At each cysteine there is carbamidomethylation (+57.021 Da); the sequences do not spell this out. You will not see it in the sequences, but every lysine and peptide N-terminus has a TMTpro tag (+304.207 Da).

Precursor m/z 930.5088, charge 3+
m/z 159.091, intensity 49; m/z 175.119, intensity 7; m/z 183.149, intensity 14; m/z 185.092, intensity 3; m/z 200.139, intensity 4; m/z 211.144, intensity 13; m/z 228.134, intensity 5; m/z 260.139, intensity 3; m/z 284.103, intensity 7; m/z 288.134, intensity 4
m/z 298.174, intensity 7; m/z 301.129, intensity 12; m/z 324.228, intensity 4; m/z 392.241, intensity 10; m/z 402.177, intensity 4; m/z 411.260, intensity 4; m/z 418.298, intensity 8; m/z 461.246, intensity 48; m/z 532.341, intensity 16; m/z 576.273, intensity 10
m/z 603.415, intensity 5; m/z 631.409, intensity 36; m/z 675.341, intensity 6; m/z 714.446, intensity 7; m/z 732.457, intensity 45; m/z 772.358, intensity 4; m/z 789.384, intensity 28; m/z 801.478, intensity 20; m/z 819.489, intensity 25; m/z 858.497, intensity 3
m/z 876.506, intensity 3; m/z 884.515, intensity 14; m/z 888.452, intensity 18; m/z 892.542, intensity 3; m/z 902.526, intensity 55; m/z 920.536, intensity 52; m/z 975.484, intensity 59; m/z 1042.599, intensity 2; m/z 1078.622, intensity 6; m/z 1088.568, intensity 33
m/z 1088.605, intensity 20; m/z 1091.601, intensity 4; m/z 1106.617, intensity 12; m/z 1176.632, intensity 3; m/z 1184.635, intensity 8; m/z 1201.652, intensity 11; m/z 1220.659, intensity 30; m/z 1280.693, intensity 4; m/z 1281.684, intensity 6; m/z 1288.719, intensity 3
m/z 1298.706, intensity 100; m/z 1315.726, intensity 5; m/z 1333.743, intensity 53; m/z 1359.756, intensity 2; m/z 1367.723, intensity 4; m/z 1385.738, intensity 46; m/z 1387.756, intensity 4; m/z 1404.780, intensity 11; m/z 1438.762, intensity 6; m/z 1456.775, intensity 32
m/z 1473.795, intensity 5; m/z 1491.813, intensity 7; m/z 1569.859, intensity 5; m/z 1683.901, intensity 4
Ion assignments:
  159.091 W immonium
  175.119 y1
  183.149 PL-CO internal
  185.092 SP internal
  200.139 NL-CO internal
  211.144 PL internal
  228.134 NL internal
  260.139 TW-CO internal
  288.134 TW internal
  298.174 SPL internal
  301.129 WN internal
  324.228 PLL internal
  402.177 TWN internal
  411.260 SPLL internal
  418.298 b1
  461.246 y4
  532.341 b2
  576.273 y5
  603.415 a3
  631.409 b3
  675.341 y6
  714.446 b4-H2O
  732.457 b4
  772.358 y7-NH3
  789.384 y7
  801.478 b5-H2O
  819.489 b5
  888.452 y8
  892.542 a6
  902.526 b6-H2O
  920.536 b6
  975.484 y9
  1078.622 a7
  1088.568 y10
  1088.605 b7-H2O
  1106.617 b7
  1184.635 y11-NH3
  1201.652 y11
  1220.659 b8
  1280.693 y12-H2O
  1281.684 y12-NH3
  1298.706 y12
  1315.726 b9-H2O
  1333.743 b9
  1367.723 y13-H2O
  1385.738 y13
  1387.756 b10-NH3
  1404.780 b10
  1438.762 y14-H2O
  1456.775 y14
  1473.795 b11-H2O
  1491.813 b11
  1569.859 y15
  1683.901 y16
Candidate peptides:
1) LNVTSTWNLASPLLSVNVDGTQR (very strong)
Modified residues: only the fixed ones | Elemental formula: C116[13C]7H202N32[15N]2O39 | Calculated mass: 2788.5044 Da | Matched intensity: 95% | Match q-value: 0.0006 | Protein match: Propionyl-CoA carboxylase alpha chain, mitochondrial (Pcca, P14882) | Residues: 599-621 | Taxon: Rattus norvegicus | Precursor neutral mass: 2788.505 Da | Stretches of unproven order: G20-Q22

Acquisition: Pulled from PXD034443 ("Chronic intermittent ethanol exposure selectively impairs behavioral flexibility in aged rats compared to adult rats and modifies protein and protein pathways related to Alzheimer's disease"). The sample is from Rattus norvegicus. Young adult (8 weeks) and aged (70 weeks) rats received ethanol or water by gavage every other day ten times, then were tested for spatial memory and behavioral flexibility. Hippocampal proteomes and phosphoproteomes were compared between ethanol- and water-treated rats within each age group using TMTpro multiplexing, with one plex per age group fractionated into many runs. Conditions of this sample: material: hippocampus; time: aged (70 weeks old at start); tmt mix: ethanol gavage and water gavage rats; fraction: 19. Protein cleavage by trypsin. Instrument = Q Exactive HF.